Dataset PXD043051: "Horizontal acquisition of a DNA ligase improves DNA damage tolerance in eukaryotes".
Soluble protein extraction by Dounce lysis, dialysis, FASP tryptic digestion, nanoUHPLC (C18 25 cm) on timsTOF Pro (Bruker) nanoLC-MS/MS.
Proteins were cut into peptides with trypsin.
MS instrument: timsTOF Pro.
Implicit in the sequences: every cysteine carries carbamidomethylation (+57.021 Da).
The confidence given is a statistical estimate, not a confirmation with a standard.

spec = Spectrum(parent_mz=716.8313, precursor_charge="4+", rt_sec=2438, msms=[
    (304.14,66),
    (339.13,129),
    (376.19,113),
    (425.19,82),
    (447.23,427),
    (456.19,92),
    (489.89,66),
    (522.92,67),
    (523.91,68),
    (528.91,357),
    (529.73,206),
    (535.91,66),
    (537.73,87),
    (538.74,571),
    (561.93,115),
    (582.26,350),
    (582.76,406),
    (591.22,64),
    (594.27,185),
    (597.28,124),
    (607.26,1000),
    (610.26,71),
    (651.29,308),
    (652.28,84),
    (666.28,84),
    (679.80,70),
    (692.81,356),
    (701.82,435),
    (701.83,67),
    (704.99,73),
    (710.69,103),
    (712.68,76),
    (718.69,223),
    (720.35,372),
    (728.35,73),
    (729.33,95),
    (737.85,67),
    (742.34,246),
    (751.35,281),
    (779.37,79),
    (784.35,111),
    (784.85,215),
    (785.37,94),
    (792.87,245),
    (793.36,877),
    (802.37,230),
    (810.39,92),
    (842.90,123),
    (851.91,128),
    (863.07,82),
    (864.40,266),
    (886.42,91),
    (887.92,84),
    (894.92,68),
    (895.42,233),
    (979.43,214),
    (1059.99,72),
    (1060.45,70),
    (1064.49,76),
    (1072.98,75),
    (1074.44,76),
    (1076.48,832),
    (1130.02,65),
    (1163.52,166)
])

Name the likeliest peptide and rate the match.
TNHYGHNSYINTVTVSPDGSLCASGGR (99%)

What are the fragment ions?
304.14 (y6++), 376.19 (y4), 447.23 (y5), 456.19 (b8++), 529.73 (y11-H2O++), 537.73 (b9++), 538.74 (y11++), 582.26 (y12++), 582.76 (y12++ M+1), 594.27 (b10++), 607.26 (y6), 651.29 (b11++), 692.81 (b12-H2O++), 701.82 (b12++), 720.35 (y7), 742.34 (b13-H2O++), 751.35 (b13++), 792.87 (b14-H2O++), 793.36 (b14-NH3++), 842.90 (b15-NH3++), 864.40 (y9), 886.42 (b16-NH3++), 894.92 (b16++), 979.43 (y10), 1064.49 (b20-NH3++), 1072.98 (b20++), 1074.44 (b9), 1076.48 (y11), 1163.52 (y12)

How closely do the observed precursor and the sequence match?
Compared with the calculated m/z (716.8309), the error amounts to +0.6 ppm.